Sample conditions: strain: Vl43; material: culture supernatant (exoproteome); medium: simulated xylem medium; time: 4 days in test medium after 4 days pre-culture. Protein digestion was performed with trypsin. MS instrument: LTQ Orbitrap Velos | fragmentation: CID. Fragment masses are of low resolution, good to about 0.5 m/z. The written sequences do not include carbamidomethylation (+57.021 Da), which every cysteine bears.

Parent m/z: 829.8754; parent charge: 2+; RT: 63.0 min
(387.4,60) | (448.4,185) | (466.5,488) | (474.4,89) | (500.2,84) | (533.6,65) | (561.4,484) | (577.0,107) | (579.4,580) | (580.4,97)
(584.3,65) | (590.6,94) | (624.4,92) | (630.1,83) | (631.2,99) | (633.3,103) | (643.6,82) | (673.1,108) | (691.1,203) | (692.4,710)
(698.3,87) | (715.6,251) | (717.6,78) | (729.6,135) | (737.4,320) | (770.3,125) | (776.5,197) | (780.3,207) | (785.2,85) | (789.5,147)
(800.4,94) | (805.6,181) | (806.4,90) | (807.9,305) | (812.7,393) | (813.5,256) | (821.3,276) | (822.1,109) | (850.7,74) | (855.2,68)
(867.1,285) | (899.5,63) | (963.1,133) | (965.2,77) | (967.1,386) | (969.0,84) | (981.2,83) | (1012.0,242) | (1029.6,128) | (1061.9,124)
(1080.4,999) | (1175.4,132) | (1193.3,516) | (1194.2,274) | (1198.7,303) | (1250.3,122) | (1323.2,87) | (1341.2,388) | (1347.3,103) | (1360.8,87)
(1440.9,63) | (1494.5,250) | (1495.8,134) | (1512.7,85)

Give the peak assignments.
466.5: y4, 579.4: y5, 692.4: y6, 805.6: y7, 1198.7: y10, 691.1: b6, 967.1: b8, 1080.4: b9, 1193.3: b10, 1512.7: b13, 673.1: b6-H2O, 1175.4: b10-H2O, 1494.5: b13-H2O, 580.4: y5 isotope, 806.4: y7 isotope, 1194.2: b10 isotope

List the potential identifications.
DDDDDDYLILFTAK, probability 99%

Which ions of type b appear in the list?
b6, b8, b9, b10 and b13.

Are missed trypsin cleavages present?
There are none.

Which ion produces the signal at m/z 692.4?
The ion at m/z 692.4 is y6, corresponding to the last 6 residues (ILFTAK), charge 1+.